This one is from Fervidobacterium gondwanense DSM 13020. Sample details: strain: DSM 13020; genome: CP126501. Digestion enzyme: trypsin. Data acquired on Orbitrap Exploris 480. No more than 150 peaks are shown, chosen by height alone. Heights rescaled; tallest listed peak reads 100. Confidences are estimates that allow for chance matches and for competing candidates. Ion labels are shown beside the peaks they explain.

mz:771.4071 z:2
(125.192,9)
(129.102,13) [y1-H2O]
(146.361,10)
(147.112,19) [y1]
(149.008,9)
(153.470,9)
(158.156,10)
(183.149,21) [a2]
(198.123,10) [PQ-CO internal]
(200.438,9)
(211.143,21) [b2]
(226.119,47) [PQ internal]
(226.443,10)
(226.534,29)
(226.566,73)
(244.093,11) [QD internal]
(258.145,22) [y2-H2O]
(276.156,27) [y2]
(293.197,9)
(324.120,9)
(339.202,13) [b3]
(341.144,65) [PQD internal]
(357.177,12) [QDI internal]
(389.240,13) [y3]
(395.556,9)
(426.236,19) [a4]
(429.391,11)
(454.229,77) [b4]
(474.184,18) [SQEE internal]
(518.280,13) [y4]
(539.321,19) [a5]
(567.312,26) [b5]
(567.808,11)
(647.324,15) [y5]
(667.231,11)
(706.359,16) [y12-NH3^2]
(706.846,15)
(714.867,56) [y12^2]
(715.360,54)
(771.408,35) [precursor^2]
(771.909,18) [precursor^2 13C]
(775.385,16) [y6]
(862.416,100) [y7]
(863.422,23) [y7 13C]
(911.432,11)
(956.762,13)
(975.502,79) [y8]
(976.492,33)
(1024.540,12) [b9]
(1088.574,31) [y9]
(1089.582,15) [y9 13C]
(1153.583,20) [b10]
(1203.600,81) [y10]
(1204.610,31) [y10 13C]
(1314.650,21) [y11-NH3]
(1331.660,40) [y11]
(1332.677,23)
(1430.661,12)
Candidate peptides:
1. LPQDIISQEEIEK (very high, 99%)
Calculated monoisotopic mass: 1540.7985 Da | Organism: Fervidobacterium gondwanense | Measured neutral mass: 1540.800 Da